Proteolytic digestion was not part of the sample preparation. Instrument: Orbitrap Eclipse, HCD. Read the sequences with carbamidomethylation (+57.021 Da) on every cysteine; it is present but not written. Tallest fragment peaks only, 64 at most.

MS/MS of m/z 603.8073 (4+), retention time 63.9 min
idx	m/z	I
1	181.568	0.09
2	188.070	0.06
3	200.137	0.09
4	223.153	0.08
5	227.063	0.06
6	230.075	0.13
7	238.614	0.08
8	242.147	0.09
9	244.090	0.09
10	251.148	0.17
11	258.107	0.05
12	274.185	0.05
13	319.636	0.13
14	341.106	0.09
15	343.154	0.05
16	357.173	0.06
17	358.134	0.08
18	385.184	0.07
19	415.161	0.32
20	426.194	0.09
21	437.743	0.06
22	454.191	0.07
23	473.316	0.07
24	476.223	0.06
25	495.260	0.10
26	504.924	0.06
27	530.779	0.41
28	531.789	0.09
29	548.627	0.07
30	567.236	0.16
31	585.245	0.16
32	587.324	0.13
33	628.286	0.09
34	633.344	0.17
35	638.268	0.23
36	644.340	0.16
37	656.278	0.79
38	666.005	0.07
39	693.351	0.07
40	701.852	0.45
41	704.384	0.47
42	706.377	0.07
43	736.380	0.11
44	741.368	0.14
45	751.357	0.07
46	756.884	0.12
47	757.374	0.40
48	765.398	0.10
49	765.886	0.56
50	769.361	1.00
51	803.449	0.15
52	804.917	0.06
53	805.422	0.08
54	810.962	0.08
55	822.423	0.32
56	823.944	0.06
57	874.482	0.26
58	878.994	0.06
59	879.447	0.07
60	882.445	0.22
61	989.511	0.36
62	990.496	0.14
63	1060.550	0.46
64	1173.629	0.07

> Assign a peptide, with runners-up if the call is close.
HLSCSALLQDNIADAVACAKRV
Confidence: near certain

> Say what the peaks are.
200.14 (int(AK)); 223.15 (a2); 230.08 (int(DN)); 242.15 (int(LQ)); 244.09 (int(QD)); 251.15 (b2); 258.11 (int(ADA)); 274.19 (y2); 319.64 (b6-H2O++); 357.17 (int(LQD)); 358.13 (int(QDN)); 385.18 (b7++); 437.74 (y8++); 473.32 (y4); 495.26 (y9++); 530.78 (y10++); 567.24 (b5-H2O); 585.25 (b5); 587.32 (y11++); 628.29 (a6); 633.34 (y5); 638.27 (b6-H2O); 644.34 (y12++); 656.28 (b6); 701.85 (y13++); 704.38 (y6); 741.37 (a7); 751.36 (b7-H2O); 756.88 (y14-H2O++); 757.37 (y14-NH3++); 765.89 (y14++); 769.36 (b7); 803.45 (y7); 822.42 (y15++); 874.48 (y8); 882.45 (b8); 989.51 (y9); 1060.55 (y10); 1173.63 (y11)

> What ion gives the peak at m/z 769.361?
The peak at m/z 769.361 is assigned to b7, which represents the first 7 residues (HLSCSAL), charge 1+.

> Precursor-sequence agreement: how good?
The error is -2.0 ppm, given a calculated m/z of 603.8085.

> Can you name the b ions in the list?
b2, b5, b6, b7 and b8.

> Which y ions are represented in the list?
y2, y4, y5, y6, y7, y8, y9, y10, y11, y12, y13, y14 and y15.